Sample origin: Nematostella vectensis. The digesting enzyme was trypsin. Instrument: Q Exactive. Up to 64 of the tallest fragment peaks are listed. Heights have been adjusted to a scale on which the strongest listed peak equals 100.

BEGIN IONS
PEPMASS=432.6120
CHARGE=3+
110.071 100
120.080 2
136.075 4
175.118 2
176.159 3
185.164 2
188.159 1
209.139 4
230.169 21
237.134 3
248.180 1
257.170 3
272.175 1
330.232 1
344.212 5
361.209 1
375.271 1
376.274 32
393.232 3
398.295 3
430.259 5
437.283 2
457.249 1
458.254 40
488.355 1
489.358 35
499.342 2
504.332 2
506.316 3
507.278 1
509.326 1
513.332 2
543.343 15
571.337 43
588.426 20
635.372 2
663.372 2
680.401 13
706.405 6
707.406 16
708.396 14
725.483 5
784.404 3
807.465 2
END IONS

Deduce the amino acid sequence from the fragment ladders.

The precursor's neutral mass is 1294.814 Da, given m/z 432.6120 and charge 3+.

Starting from water plus a proton (19.018), the y series reads from the C-terminus:
y1 376.274: +357.256 = K(+229.16)
y2 489.358: +113.084 = L/I
y3 588.426: +99.068 = V
y4 725.483: +137.057 = H
Mass difference, last y ion to MH+: 570.34 = an open gap

b series, N-terminal end first, starting from the mass of a proton (1.007):
b1 344.212: +343.205 = N with the terminal +229.16
b2 458.254: +114.042 = N
b3 571.337: +113.083 = L/I
b4 708.396: +137.059 = H
b5 807.465: +99.069 = V
Difference between MH+ less water and the last b ion: 470.35 = a gap, perhaps K(+229.16) + L/I

Sequence matched: (tmt)-NNLHVIK(tmt) (theoretical mass 1294.813 Da). These steps cannot tell L from I.

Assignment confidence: 0.99
Labelled peaks:
110.07: imm H
209.14: int. HV-CO
230.17: whole tag
237.13: int. HV
344.21: b(1)+
376.27: y(1)+
430.26: a(2)+
458.25: b(2)+
489.36: y(2)+
543.34: a(3)+
571.34: b(3)+
588.43: y(3)+
680.40: a(4)+
708.40: b(4)+
725.48: y(4)+
807.47: b(5)+